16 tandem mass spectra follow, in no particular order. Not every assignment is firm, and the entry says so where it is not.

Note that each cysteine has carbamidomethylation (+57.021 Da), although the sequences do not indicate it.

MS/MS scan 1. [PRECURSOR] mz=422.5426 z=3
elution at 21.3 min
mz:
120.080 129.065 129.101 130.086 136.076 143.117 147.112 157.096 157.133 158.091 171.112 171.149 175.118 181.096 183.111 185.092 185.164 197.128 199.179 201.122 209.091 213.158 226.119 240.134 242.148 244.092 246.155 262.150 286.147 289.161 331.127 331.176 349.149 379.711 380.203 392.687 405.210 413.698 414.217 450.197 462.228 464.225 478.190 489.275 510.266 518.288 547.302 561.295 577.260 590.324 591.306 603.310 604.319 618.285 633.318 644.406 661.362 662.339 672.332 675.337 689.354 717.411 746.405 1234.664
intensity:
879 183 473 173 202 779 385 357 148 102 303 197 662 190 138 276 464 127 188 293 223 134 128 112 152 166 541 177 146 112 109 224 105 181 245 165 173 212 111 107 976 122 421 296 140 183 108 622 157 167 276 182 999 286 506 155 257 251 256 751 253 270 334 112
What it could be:
- FSNEVQVSEAR (0.99)
Source protein: Ribonucleoside-diphosphate reductase small chain (rnr-2, P42170) | Organism: Caenorhabditis elegans
Peak identities: 462.228 [y4]; 120.080 [imm(F)]; 175.118 [y1]; 561.295 [y5]; 246.155 [y2]; 478.190 [b4]; 672.332 [y6-NH3]; 689.354 [y6]; 577.260 [b5]; 450.197 [a4]; 349.149 [b3]; 158.091 [y1-NH3]

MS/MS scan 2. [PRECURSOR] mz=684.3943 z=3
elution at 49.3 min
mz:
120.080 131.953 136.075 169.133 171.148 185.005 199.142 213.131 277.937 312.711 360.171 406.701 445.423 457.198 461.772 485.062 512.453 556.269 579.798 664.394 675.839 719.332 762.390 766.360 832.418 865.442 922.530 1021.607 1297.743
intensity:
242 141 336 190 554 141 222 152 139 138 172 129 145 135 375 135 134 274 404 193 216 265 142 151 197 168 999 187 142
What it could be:
- VVPSTGNVYIVPVESHLLK (0.60)
Peak identities: 922.530 [y8]; 171.148 [a2]; 461.772 [y8++]; 136.075 [imm(Y)]; 556.269 [internal PSTGNV]; 199.142 [b2]; 1021.607 [y9]; 1297.743 [y11]; 457.198 [internal PSTGN]

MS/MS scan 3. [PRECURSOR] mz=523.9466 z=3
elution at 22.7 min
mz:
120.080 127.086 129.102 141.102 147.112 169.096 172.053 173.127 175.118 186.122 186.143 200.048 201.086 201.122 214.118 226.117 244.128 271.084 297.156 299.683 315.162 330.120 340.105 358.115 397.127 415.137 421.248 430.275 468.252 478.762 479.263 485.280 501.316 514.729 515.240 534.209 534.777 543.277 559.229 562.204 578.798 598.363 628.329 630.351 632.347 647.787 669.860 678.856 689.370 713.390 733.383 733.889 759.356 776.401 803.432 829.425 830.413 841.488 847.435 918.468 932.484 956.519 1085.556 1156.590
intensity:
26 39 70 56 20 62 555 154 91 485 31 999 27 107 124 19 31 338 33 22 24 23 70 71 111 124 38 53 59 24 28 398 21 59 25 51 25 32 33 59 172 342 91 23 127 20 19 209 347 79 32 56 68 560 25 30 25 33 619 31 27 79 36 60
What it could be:
- NVTVAEDKDPAGVVR (0.99)
Source protein: B30.2/SPRY domain-containing protein (gid-1, Q9XWK4) | Organism: Caenorhabditis elegans
Peak identities: 186.122 [a2]; 485.280 [b5]; 598.363 [y6]; 678.856 [y13++]; 578.798 [y11++]; 214.118 [b2]; 175.118 [y1]; 628.329 [y12++]; 713.390 [y7]; 956.519 [y9]; 1156.590 [y11]; 468.252 [b5-NH3]; 430.275 [y4]; 421.248 [y8++]; 1085.556 [y10]; 841.488 [y8]; 297.156 [b3-H2O]; 543.277 [y10++]; 479.263 [y9++ isotope]; 534.777 [y10-NH3++]; 315.162 [b3]; 478.762 [y9++]; 299.683 [y6++]; 501.316 [y5]; 669.860 [y13-H2O++]; 226.117 [internal PAG]

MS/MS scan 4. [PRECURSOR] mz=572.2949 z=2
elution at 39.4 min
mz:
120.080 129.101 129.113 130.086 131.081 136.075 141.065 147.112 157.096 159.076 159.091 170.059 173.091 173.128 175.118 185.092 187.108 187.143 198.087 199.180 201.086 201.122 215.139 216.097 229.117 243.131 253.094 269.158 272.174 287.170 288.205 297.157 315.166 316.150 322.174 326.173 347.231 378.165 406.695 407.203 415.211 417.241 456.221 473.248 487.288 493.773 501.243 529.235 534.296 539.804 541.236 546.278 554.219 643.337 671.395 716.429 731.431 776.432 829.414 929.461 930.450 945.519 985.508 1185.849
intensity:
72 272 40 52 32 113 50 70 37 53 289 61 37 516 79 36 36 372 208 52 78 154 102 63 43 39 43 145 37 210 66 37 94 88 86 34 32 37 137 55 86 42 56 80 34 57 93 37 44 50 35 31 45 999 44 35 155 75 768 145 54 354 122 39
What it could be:
- GTGVWPEELR (0.99)
Source protein: Ubiquitin carboxyl-terminal hydrolase cyk-3 (cyk-3, Q8WT44) | Organism: Caenorhabditis elegans
Peak identities: 643.337 [y5]; 829.414 [y6]; 159.091 [imm(W)]; 129.101 [internal GV-CO]; 287.170 [a4]; 198.087 [b3-H2O]; 406.695 [y6-NH3++]; 985.508 [y8]; 215.139 [internal EL-CO]; 315.166 [b4]; 501.243 [b5]; 322.174 [y5++]; 415.211 [y6++]; 473.248 [a5]; 175.118 [y1]; 288.205 [y2]; 216.097 [b3]; 159.076 [b2]; 141.065 [b2-H2O]; 417.241 [y3]; 129.113 [imm(R)]; 243.131 [internal EL]; 157.096 [internal GV]; 297.157 [b4-H2O]; 131.081 [a2]; 546.278 [y4]

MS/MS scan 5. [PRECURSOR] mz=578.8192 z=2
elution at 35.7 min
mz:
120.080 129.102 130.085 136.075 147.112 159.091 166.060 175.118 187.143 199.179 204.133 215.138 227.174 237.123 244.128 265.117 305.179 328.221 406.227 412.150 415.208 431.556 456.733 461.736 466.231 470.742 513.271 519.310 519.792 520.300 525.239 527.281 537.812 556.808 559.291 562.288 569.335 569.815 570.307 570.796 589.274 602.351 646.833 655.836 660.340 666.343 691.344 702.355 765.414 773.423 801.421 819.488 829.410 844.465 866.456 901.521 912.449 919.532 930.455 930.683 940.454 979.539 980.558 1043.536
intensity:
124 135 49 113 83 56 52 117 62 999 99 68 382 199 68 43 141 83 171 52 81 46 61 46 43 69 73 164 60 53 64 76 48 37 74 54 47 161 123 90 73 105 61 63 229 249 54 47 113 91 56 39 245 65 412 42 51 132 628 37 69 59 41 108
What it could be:
- LLTYM(ox)LTTGK (0.99)
Source protein: HTH OST-type domain-containing protein (lotr-1, A5Z2T6) | Organism: Caenorhabditis elegans
Peak identities: 199.179 [a2]; 930.455 [y8]; 866.456 [y8-CH4SO]; 227.174 [b2]; 666.343 [y6]; 829.410 [y7]; 237.123 [internal TY-CO]; 406.227 [y4]; 519.310 [y5]; 305.179 [y3]; 129.102 [y1-H2O]; 136.075 [imm(Y)]; 765.414 [y7-CH4SO]; 1043.536 [y9]; 602.351 [y6-CH4SO]; 204.133 [y2]; 147.112 [y1]; 328.221 [b3]; 415.208 [y7++]; 513.271 [y9-H2O++]; 215.138 [internal LT]; 187.143 [internal LT-CO]; 979.539 [y9-CH4SO]; 412.150 [internal TYM(ox)]; 912.449 [y8-H2O]; 130.085 [y1-NH3]; 265.117 [internal TY]

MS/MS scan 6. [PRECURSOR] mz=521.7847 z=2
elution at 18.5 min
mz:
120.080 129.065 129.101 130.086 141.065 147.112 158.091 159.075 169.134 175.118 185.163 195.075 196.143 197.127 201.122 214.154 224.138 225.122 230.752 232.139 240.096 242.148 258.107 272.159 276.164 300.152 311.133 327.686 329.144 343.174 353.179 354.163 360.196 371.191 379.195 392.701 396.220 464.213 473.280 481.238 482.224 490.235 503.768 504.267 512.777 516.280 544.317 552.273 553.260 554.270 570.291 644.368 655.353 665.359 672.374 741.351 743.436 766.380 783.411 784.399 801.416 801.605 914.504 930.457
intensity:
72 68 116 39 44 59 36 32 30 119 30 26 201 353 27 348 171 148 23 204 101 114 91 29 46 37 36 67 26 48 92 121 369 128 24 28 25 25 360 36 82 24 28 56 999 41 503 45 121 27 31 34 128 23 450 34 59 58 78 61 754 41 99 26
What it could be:
- QLEQAIQGR (0.99)
Source protein: Transducer of Cdc42-dependent actin assembly protein 2 homolog (toca-2, Q9XUS7) | Organism: Caenorhabditis elegans
Peak identities: 512.777 [precursor-H2O++]; 801.416 [y7]; 544.317 [y5]; 672.374 [y6]; 360.196 [y3]; 473.280 [y4]; 214.154 [a2]; 232.139 [y2]; 224.138 [b2-H2O]; 225.122 [b2-NH3]; 371.191 [b3]; 655.353 [y6-NH3]; 553.260 [b5-NH3]; 354.163 [b3-NH3]; 175.118 [y1]; 242.148 [b2]; 240.096 [internal EQ-H2O]; 914.504 [y8]; 353.179 [b3-H2O]; 258.107 [internal EQ]; 482.224 [b4-NH3]; 783.411 [y7-H2O]; 343.174 [y3-NH3]; 552.273 [b5-H2O]; 481.238 [b4-H2O]; 311.133 [internal EQA-H2O]; 158.091 [y1-NH3]; 570.291 [b5]; 392.701 [y7-NH3++]; 329.144 [internal EQA]; 665.359 [b6-H2O]

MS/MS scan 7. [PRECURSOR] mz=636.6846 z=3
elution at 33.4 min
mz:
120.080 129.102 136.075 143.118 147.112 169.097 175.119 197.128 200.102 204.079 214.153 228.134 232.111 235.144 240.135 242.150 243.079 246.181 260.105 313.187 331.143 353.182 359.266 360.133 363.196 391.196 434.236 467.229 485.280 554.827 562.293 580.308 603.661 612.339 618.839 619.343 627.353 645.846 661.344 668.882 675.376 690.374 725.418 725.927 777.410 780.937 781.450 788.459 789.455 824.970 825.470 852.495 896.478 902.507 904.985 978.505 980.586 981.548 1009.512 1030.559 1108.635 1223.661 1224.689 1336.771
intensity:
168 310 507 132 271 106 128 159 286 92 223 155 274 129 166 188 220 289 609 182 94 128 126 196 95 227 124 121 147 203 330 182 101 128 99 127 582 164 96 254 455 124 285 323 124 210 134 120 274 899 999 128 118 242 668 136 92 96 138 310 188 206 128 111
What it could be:
- VCAQLIDGAKNEHLIVK (0.99)
Source protein: Small ribosomal subunit protein uS10 (rps-20, Q8WQA8) | Organism: Caenorhabditis elegans
Peak identities: 825.470 [y15++ isotope]; 824.970 [y15++]; 904.985 [y16++]; 260.105 [b2]; 129.102 [y1-H2O]; 246.181 [y2]; 725.418 [y13++]; 232.111 [a2]; 789.455 [y14++]; 147.112 [y1]; 668.882 [y12++]; 780.937 [y14-NH3++]; 1223.661 [y11]; 554.827 [y10++]; 360.133 [internal CAQ]; 1108.635 [y10]; 313.187 [internal AQL]; 612.339 [y11++]; 852.495 [y7]; 359.266 [y3]; 896.478 [y16-NH3++]; 1336.771 [y12]; 603.661 [y16+++]; 331.143 [b3]; 980.586 [y8]

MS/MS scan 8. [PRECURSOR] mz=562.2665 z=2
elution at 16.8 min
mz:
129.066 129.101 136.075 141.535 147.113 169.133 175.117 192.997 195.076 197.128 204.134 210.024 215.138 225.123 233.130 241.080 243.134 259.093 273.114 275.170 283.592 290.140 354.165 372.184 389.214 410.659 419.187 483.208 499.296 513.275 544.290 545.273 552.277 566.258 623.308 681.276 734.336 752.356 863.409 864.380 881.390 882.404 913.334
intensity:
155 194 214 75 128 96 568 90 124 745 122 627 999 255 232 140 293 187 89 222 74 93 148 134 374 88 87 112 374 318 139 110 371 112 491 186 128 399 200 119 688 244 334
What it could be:
- EIEEAYNAGK (0.99)
Source protein: E3 ubiquitin-protein ligase (C55A6.1, O17719) | Organism: Caenorhabditis elegans
Peak identities: 215.138 [a2]; 881.390 [y8]; 623.308 [y6]; 752.356 [y7]; 389.214 [y4]; 552.277 [y5]; 243.134 [b2]; 225.123 [b2-H2O]; 275.170 [y3]; 136.075 [imm(Y)]; 129.101 [y1-H2O]; 259.093 [internal EE]; 129.066 [internal AG]; 354.165 [b3-H2O]; 241.080 [internal EE-H2O]; 372.184 [y4-NH3]; 147.113 [y1]; 204.134 [y2]; 483.208 [b4-H2O]

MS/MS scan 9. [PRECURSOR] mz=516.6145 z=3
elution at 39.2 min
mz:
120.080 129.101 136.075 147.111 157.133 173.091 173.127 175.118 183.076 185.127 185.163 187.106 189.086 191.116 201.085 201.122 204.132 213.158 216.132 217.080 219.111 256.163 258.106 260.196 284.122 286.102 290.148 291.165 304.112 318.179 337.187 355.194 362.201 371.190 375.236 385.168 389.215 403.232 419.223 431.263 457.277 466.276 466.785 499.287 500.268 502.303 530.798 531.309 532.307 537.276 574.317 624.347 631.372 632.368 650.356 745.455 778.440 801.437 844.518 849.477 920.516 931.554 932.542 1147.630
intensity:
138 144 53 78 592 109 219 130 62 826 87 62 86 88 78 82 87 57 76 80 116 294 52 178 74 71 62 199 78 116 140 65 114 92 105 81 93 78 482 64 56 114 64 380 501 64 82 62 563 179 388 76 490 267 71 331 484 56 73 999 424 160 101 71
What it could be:
- EATVSESVLSELKR (0.99)
Source protein: Protein mago nashi homolog (mag-1, P49029) | Organism: Caenorhabditis elegans
Peak identities: 574.317 [y10++]; 745.455 [y6]; 632.368 [y5]; 931.554 [y8]; 175.118 [y1]; 466.276 [y8++]; 173.091 [a2]; 530.798 [y9++]; 201.085 [b2]; 284.122 [b3-H2O]; 844.518 [y7]; 1147.630 [y10]; 183.076 [b2-H2O]; 457.277 [y8-H2O++]

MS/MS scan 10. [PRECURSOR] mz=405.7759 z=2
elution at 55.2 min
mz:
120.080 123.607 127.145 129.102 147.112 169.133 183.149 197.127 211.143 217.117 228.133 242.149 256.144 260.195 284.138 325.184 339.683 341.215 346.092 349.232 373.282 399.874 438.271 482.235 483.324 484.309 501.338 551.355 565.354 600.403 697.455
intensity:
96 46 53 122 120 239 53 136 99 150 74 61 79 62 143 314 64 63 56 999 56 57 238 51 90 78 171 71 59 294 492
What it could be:
- LPVQILK (0.99)
Source protein: T-complex protein 1 subunit beta (cct-2, P47207) | Organism: Caenorhabditis elegans
Peak identities: 349.232 [y6++]; 697.455 [y6]; 325.184 [internal PVQ]; 600.403 [y5]; 169.133 [internal PV-CO]; 438.271 [b4]; 501.338 [y4]; 197.127 [internal PV]; 129.102 [y1-H2O]; 147.112 [y1]; 211.143 [b2]; 483.324 [y4-H2O]; 484.309 [y4-NH3]; 228.133 [internal VQ]; 551.355 [b5]; 341.215 [internal VQI]; 260.195 [y2]; 242.149 [internal QI]; 373.282 [y3]; 183.149 [a2]

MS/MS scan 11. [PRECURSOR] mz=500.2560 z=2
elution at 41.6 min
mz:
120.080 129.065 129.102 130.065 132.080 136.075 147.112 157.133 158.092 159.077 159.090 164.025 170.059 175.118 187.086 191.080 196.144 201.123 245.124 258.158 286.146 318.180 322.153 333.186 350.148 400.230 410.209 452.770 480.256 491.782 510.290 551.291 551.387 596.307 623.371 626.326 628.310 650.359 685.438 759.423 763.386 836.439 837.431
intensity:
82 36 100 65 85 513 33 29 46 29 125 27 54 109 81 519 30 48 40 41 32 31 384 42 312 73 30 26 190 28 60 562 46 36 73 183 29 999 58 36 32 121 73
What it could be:
- YWVAFASR (0.99)
Source protein: HEAT repeat-containing protein 1 homolog (toe-1, Q23495) | Organism: Caenorhabditis elegans
Peak identities: 650.359 [y6]; 551.291 [y5]; 136.075 [imm(Y)]; 322.153 [a2]; 350.148 [b2]; 480.256 [y4]; 159.090 [imm(W)]; 836.439 [y7]; 175.118 [y1]; 120.080 [imm(F)]; 158.092 [y1-NH3]; 333.186 [y3]; 245.124 [y2-NH3]; 318.180 [internal VAF]; 410.209 [y7-NH3++]; 159.077 [internal AS]

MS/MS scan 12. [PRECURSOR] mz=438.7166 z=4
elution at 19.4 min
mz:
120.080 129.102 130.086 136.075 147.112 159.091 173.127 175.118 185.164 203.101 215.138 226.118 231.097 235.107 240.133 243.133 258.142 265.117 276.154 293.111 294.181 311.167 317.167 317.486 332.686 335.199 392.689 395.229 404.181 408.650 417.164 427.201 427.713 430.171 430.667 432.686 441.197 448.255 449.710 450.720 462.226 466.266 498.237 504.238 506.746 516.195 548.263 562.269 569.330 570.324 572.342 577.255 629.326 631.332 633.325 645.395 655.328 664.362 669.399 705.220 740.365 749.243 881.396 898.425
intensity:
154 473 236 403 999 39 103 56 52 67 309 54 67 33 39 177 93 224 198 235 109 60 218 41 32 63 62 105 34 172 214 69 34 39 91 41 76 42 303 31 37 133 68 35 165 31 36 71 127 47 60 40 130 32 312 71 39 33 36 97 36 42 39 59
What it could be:
- KQNFHENPQYATFK (0.99)
Source protein: Protein transport protein SEC23 (sec-23, Q9U2Z1) | Organism: Caenorhabditis elegans
Peak identities: 147.112 [y1]; 129.102 [y1-H2O]; 136.075 [imm(Y)]; 449.710 [b7++]; 130.086 [y1-NH3]; 120.080 [b2-H2O++]; 466.266 [y4]; 629.326 [y5]; 294.181 [y2]; 395.229 [y3]; 441.197 [b7-NH3++]; 562.269 [b9++]; 498.237 [b8++]; 392.689 [b6++]; 898.425 [b7]; 226.118 [internal PQ]; 448.255 [y4-H2O]; 881.396 [b7-NH3]; 240.133 [b2-NH3]; 655.328 [b5]; 740.365 [y6-NH3]; 235.107 [internal YA]

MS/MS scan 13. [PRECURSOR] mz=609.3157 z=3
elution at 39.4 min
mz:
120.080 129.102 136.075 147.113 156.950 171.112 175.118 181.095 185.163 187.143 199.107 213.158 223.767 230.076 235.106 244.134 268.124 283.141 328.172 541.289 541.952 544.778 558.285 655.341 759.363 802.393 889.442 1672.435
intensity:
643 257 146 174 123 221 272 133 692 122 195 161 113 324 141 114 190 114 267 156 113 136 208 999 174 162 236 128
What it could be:
- IVDGGVPTPTSFPPDAQK (0.90)
Source protein: Transcription factor unc-37 (unc-37, O02482) | Organism: Caenorhabditis elegans
Peak identities: 655.341 [y6]; 185.163 [a2]; 120.080 [imm(F)]; 230.076 [internal DGG]; 328.172 [y6++]; 129.102 [y1-H2O]; 889.442 [y8]; 171.112 [internal PT-CO]; 558.285 [y5]; 199.107 [internal PT]; 147.113 [y1]; 802.393 [y7]; 213.158 [b2]; 541.289 [b6]; 235.106 [internal SF]; 181.095 [internal PT-H2O]

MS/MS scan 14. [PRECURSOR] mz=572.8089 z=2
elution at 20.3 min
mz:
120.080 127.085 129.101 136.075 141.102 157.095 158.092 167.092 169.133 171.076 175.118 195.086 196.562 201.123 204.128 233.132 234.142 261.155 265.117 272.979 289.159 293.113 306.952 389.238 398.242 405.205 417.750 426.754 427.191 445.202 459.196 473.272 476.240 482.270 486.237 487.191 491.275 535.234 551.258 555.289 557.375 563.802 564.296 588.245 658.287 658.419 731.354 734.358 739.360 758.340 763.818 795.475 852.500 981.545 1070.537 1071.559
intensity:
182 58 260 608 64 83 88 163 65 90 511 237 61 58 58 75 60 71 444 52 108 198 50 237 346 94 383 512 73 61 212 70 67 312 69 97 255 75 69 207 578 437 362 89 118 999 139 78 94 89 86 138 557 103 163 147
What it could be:
- YEGHTGLIVR (0.99)
Source protein: Transcription elongation factor SPT5 (spt-5, Q21338) | Organism: Caenorhabditis elegans
Peak identities: 658.419 [y6]; 136.075 [imm(Y)]; 557.375 [y5]; 852.500 [y8]; 426.754 [y8++]; 175.118 [y1]; 265.117 [a2]; 563.802 [precursor-H2O++]; 417.750 [y8-H2O++]; 564.296 [precursor-NH3++]; 398.242 [y7++]; 482.270 [y9-H2O++]; 491.275 [y9++]; 389.238 [y7-H2O++]; 195.086 [internal GH]; 459.196 [a4]; 293.113 [b2]; 167.092 [internal GH-CO]; 795.475 [y7]; 981.545 [y9]; 487.191 [b4]; 588.245 [b5]; 758.340 [b7]; 158.092 [y1-NH3]

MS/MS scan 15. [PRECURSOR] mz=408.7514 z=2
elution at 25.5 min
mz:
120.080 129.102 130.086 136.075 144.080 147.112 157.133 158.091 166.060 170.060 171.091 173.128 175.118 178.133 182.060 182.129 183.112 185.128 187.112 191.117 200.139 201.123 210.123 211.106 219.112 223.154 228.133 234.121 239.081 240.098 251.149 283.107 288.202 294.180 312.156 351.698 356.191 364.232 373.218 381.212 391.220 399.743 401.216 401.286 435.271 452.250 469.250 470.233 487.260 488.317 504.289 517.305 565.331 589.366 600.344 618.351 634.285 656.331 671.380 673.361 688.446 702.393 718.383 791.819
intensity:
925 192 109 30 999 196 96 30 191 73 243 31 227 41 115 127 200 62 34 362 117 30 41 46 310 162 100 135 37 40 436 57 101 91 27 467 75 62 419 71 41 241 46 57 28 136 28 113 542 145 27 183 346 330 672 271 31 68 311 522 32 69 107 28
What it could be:
- QVTSILR (0.90)
Source protein: BolA-like protein 3 (CELE_Y105E8A.11, Q9NEY7) | Organism: Caenorhabditis elegans
Peak identities: 589.366 [y5]; 399.743 [precursor-H2O++]; 175.118 [y1]; 488.317 [y4]; 200.139 [a2]; 288.202 [y2]; 228.133 [b2]; 401.286 [y3]; 211.106 [b2-NH3]; 210.123 [b2-H2O]; 158.091 [y1-NH3]; 312.156 [b3-NH3]

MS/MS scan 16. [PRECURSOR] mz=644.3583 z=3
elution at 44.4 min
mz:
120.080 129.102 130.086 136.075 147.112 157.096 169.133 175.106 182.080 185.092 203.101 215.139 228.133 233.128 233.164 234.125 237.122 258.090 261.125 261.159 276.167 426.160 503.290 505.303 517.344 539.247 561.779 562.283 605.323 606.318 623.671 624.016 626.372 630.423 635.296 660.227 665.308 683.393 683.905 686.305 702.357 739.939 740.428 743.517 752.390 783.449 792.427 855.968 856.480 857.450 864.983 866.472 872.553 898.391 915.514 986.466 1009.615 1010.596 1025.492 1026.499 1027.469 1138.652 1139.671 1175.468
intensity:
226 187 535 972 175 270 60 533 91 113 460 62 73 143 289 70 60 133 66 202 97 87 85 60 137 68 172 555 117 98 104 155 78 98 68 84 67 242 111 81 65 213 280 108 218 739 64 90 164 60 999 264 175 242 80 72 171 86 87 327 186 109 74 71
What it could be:
- TTYSLNLEHELITLRK (0.99)
Source protein: Allophagy receptor allo-1 (allo-1, Q9U389) | Organism: Caenorhabditis elegans
Peak identities: 864.983 [y14++]; 136.075 [imm(Y)]; 783.449 [y13++]; 130.086 [y1-NH3]; 175.106 [a2]; 203.101 [b2]; 683.393 [y11++]; 739.939 [y12++]; 129.102 [y1-H2O]; 872.553 [y7]; 147.112 [y1]; 1009.615 [y8]; 856.480 [y14-NH3++]; 517.344 [y4]; 185.092 [b2-H2O]; 1138.652 [y9]; 743.517 [y6]; 630.423 [y5]; 855.968 [y14-H2O++]; 915.514 [y15++]; 626.372 [y10++]; 228.133 [internal LN]; 215.139 [internal IT]; 505.303 [y8++]

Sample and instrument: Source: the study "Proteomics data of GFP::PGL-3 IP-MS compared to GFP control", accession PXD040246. Sample from Caenorhabditis elegans. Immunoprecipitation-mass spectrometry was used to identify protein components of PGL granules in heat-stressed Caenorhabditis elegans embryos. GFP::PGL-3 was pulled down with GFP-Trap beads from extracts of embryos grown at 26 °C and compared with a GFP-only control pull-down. Recorded for this sample: material: embryos; treatment: heat stress (26 °C); extract: GFP-Trap immunoprecipitation. Enzymatic digestion was performed using trypsin. For these measurements the instrument was Orbitrap Exploris 480 and fragmentation was done by HCD.